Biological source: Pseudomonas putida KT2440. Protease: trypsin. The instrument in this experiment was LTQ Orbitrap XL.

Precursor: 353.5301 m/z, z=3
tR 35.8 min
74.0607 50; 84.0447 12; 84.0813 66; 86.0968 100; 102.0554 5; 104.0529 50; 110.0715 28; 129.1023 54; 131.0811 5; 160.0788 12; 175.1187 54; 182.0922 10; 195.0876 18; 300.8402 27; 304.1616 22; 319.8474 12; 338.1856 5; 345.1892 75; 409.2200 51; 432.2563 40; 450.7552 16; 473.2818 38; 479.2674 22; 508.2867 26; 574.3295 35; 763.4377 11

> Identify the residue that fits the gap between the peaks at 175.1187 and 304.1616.
Measured gap 129.0429 versus residue mass 129.0426: a match to glutamate (E).

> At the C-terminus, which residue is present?
Residue: arginine (R).

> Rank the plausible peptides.
TGHAFIKER
Estimated probability: 0.99
Could also be: none in contention

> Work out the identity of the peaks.
* 74.06 = a1
* 84.04 = imm. E-H2O
* 84.08 = imm. K-NH3
* 86.10 = imm. L/I
* 102.06 = imm. E
* 110.07 = imm. H
* 131.08 = a2
* 175.12 = y1
* 195.09 = internal GH
* 300.84 = y7+++
* 304.16 = y2
* 319.85 = y8+++
* 432.26 = y3
* 450.76 = y7++
* 479.27 = y8++